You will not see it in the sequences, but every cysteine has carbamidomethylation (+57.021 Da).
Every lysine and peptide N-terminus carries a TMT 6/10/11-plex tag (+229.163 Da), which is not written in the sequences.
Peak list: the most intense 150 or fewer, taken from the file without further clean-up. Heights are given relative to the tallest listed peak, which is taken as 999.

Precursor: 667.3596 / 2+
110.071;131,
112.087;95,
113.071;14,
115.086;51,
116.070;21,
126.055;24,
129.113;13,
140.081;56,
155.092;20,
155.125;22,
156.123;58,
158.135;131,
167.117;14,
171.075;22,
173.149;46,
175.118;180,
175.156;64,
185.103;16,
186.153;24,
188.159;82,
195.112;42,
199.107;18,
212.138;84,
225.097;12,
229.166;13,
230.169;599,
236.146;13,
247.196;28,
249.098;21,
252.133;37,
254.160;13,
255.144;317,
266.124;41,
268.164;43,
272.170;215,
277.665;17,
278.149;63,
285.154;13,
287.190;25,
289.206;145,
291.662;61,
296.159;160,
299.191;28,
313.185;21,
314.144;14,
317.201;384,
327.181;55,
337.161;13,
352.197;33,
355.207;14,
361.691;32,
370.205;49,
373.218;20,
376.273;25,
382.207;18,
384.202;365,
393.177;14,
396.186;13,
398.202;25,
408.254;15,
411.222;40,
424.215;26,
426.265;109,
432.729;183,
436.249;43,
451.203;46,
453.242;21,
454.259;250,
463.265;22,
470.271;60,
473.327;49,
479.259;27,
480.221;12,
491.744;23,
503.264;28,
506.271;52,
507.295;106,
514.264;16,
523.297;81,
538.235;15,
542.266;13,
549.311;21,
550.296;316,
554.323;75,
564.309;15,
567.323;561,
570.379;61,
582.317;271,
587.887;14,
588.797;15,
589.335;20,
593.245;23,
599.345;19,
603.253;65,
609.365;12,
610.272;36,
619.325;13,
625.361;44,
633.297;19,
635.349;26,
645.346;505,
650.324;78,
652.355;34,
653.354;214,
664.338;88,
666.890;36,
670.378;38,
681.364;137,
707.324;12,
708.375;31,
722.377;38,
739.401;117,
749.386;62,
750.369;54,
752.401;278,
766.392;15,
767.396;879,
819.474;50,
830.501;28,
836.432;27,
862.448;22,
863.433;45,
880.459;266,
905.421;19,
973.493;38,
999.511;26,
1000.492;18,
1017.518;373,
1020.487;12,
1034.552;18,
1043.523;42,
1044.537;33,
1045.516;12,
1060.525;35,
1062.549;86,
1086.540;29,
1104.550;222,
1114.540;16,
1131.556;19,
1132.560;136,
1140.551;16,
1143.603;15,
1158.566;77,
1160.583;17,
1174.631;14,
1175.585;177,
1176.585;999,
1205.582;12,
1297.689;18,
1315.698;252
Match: SHQANPPTPR
How sure: 0.99
Formula: C54[13C]4H93N18[15N]O17 | Monoisotopic mass: 1332.7101 Da | Precursor error: -4.1 ppm | Share of listed intensity explained: 59% | Source protein: Heme-binding protein 1 (NEMVEDRAFT_v1g114661, A7SDW1) | Position in protein: 86-95 | Species: Nematostella vectensis
Peak labels:
  110.07 imm(H)
  112.09 imm(R-17)
  129.11 imm(R)
  167.12 int PP-28
  175.12 y1
  195.11 int PP
  199.11 int PT
  230.17 intact tag
  254.16 y2-18
  255.14 y2-17
  266.12 int HQ
  272.17 y2
  278.15 int PPT-18
  289.21 a1
  296.16 int PPT
  314.14 int QAN
  317.20 b1
  337.16 int HQA
  355.21 y3-18
  373.22 y3
  384.20 b5(2+)
  424.22 b6-17(2+)
  426.27 a2
  432.73 b6(2+)
  436.25 b2-18
  451.20 int HQAN
  453.24 y4-17
  454.26 b2
  470.27 y4
  549.31 y5-18
  550.30 y5-17
  554.32 a3
  564.31 b3-18
  567.32 y5
  582.32 b3
  625.36 a4
  635.35 b4-18
  653.35 b4
  664.34 y6-17
  681.36 y6
  739.40 a5
  749.39 b5-18
  750.37 b5-17
  752.40 y7
  767.40 b5
  862.45 y8-18
  863.43 y8-17
  880.46 y8
  999.51 y9-18
  1000.49 y9-17
  1017.52 y9
  1034.55 a8
  1045.52 b8-17
  1062.55 b8

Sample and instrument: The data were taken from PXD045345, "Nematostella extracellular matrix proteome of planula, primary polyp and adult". The sample comes from Nematostella vectensis. Recorded for this sample: material: decellularized mesoglea (extracellular matrix). The proteins underwent trypsin digestion. Which instrument? Q Exactive.